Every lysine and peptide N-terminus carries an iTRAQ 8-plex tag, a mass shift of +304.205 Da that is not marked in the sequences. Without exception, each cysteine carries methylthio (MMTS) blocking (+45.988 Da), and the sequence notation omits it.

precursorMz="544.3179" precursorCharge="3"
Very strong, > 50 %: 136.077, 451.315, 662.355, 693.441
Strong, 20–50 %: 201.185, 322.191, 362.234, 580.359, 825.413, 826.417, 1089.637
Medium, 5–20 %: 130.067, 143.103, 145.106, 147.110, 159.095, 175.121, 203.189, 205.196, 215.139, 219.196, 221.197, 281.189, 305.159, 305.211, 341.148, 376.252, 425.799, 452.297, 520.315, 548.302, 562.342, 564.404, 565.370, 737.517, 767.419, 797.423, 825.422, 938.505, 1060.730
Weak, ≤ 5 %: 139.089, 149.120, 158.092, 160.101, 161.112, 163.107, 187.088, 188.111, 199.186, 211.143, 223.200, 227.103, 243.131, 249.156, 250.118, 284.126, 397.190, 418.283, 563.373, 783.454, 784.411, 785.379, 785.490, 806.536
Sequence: GWNYILEK
Match confidence: confident
Chemical formula: C63[13C]14H119N17[15N]2O19 | Matched intensity: 47% | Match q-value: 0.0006 | Taxon: Homo sapiens
Ion assignments:
662.355  b3
451.315  y1
136.077  immonium Y
693.441  y3
580.359  y2
362.234  b1
938.505  b5
797.423  a4
305.211  tag ion
562.342  y2-H2O
159.095  immonium W
520.315  a2
825.422  b4
806.536  y4

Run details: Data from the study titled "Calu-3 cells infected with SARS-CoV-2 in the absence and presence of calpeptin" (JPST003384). Sampled organism(s): Homo sapiens. The sample: strain: Calu-3; material: cells. Protease used: trypsin. Analysis was carried out on TripleTOF 5600.